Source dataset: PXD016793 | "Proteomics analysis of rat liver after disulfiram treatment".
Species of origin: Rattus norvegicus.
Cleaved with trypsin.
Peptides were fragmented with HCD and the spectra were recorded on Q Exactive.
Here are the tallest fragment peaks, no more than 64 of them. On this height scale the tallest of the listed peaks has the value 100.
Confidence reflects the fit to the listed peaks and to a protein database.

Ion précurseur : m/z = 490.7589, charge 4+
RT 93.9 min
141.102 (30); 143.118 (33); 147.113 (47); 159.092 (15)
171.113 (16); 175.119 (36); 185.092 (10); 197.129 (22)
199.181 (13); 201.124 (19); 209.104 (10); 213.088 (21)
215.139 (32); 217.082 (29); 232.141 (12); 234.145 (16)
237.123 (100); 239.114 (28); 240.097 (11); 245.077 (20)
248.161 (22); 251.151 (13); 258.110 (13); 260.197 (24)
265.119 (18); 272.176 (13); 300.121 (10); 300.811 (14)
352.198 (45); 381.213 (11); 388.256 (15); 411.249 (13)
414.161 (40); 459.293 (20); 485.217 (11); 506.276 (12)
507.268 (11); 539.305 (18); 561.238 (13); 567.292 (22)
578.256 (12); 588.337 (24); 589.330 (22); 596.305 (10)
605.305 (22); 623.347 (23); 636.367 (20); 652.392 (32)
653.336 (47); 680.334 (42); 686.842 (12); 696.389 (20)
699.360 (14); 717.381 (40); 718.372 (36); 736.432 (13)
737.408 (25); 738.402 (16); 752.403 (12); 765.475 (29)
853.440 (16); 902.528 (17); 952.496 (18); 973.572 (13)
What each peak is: y1 = 175.119; y3 = 411.249; y4 = 539.305; y5 = 652.392; y6 = 765.475; y7 = 902.528; y8 = 973.572; y11 2+ = 636.367; b2 = 213.088; b3 = 300.121; b4 = 414.161; b5 = 561.238; a2 = 185.092
Top hit: PDSNFQGLQAHLLQHVR (99%)
Calculated monoisotopic mass: 1959.0075 Da | Precursor error: -0.5 ppm | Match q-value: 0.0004 | Protein: GDH/6PGL endoplasmic bifunctional protein (H6pd, A6IUC4) | Residues: 635-651 | Peptide ends: one end was not made by the enzyme